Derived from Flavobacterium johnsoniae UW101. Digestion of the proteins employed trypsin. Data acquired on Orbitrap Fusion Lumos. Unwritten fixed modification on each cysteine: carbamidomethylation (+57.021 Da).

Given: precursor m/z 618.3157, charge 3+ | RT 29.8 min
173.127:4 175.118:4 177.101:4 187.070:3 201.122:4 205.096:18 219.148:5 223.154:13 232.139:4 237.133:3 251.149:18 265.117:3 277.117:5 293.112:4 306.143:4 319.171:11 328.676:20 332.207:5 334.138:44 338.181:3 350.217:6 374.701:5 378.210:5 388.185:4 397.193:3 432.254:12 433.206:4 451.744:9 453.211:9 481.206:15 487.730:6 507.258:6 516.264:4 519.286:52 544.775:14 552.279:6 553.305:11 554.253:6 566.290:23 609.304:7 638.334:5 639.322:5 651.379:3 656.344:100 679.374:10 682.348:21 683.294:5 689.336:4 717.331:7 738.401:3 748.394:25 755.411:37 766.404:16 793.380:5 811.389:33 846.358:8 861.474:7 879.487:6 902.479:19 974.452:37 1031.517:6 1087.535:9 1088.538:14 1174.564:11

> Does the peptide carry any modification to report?
No, none to report.

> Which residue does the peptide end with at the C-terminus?
Lysine, K.

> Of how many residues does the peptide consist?
Peptide length = 15 residues.

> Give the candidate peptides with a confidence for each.
HLVTDISLYEESYRK, near certain

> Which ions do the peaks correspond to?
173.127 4 unknown
175.118 4 unknown
177.101 4 unknown
187.070 3 unknown
201.122 4 unknown
205.096 18 unknown
219.148 5 unknown
223.154 13 a2
232.139 4 unknown
237.133 3 unknown
251.149 18 b2
265.117 3 unknown
277.117 5 unknown
293.112 4 unknown
306.143 4 unknown
319.171 11 unknown
328.676 20 unknown
332.207 5 b3-H2O
334.138 44 unknown
338.181 3 unknown
350.217 6 b3
374.701 5 b7-H2O++
378.210 5 unknown
388.185 4 unknown
397.193 3 y6-H2O++
432.254 12 unknown
433.206 4 unknown
451.744 9 unknown
453.211 9 unknown
481.206 15 unknown
487.730 6 y7++
507.258 6 unknown
516.264 4 unknown
519.286 52 unknown
544.775 14 unknown
552.279 6 unknown
553.305 11 y4
554.253 6 unknown
566.290 23 b5
609.304 7 unknown
638.334 5 unknown
639.322 5 unknown
651.379 3 a6
656.344 100 unknown
679.374 10 b6
682.348 21 y5
683.294 5 unknown
689.336 4 unknown
717.331 7 unknown
738.401 3 unknown
748.394 25 b7-H2O
755.411 37 unknown
766.404 16 b7
793.380 5 y6-H2O
811.389 33 y6
846.358 8 unknown
861.474 7 b8-H2O
879.487 6 b8
902.479 19 unknown
974.452 37 y7
1031.517 6 unknown
1087.535 9 y8
1088.538 14 unknown
1174.564 11 y9
Likely interfering peptide: FGEFVHSLSGR (2+, m/z 618.31): y1 175.12, b2 205.10, y2 232.14, y3 319.17, b3 334.14, y4 432.25, b4 481.21, y5 519.29, y6 656.34, b6 717.33, y7 755.41, y8 902.48, y9 1031.52, y10 1088.54